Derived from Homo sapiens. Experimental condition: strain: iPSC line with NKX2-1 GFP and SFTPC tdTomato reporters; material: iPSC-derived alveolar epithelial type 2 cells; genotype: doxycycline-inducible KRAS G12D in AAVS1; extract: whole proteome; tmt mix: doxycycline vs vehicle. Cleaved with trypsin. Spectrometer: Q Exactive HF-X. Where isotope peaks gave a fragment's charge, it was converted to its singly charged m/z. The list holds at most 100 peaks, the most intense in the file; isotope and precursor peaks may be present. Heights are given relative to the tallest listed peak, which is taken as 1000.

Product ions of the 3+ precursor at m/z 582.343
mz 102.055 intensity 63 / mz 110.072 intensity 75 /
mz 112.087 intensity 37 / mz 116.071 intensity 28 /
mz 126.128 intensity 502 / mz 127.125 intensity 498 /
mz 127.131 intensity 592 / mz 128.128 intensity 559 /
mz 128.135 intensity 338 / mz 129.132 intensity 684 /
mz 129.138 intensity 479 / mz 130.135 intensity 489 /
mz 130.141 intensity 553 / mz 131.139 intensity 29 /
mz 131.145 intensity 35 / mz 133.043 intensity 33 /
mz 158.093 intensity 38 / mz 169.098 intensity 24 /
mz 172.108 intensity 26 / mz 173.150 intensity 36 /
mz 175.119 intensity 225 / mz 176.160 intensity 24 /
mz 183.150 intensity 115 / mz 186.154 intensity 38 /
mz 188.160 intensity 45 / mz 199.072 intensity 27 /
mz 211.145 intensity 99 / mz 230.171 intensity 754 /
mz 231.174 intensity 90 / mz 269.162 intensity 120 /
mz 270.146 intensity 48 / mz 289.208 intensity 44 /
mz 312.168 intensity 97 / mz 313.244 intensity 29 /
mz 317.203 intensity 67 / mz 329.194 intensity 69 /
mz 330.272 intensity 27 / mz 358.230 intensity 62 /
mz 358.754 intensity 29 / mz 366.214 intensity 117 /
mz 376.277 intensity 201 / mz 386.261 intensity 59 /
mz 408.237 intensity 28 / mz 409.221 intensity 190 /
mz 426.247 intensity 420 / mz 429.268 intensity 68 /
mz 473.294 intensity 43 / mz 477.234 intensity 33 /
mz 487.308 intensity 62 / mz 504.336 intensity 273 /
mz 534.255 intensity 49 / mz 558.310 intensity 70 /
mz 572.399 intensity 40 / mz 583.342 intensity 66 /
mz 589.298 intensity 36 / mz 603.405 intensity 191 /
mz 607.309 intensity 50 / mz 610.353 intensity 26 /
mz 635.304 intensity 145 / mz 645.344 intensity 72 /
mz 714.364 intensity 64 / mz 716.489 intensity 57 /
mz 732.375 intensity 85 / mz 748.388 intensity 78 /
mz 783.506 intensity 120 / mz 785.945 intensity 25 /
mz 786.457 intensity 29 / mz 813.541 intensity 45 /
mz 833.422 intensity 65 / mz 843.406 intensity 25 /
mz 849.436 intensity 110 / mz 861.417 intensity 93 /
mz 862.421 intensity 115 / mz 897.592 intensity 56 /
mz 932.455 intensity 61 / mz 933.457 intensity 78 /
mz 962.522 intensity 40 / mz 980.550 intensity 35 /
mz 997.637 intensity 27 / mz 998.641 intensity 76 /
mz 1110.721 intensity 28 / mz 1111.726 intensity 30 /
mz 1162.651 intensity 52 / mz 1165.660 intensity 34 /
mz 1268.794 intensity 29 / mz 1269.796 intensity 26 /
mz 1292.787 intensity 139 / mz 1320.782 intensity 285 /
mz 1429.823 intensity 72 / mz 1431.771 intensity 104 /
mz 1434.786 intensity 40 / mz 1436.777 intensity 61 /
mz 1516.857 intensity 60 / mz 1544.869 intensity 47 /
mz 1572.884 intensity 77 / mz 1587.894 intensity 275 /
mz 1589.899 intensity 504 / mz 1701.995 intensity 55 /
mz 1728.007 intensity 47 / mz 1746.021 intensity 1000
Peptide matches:
1. [TMT6plex]-SC[Carbamidomethyl]GTLTLK[TMT6plex]PPGR | 99%
Calculated monoisotopic mass: 1744.0071 Da; Intensity explained: 56%; Backbone bonds with an ion: 10 of 11; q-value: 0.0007; From protein: Importin-4 (IPO4, Q8TEX9); Protein's organism: Homo sapiens; Neutral mass: 1744.007 Da; Residues whose order the peaks leave open: P10-G11
Peak assignments: y1 (175.12), y3 (329.19), y4 (426.25), y5 (783.51), y7 (997.64), y8 (1110.72), y10 (1268.79), b1 (317.20), b2 (477.23), b3 (534.26), b4 (635.30), b5 (748.39), b6 (849.44), b7 (962.52), y1-NH3 (158.09), y3-NH3 (312.17), y4-H2O (408.24), y4-NH3 (409.22), a1 (289.21), a4 (607.31), internal TLK[TMT6plex] (572.40), immonium R-NH3 (112.09), immonium C(cam) (133.04), whole tag (230.17), tag reporter (126.13), tag reporter (127.13), tag reporter (127.13), tag reporter (128.13), tag reporter (128.14), tag reporter (129.13), tag reporter (129.14), tag reporter (130.14), tag reporter (130.14), tag reporter (131.14), tag reporter (131.15), whole tag isotope (231.17), y8 isotope (1111.73), y10 isotope (1269.80)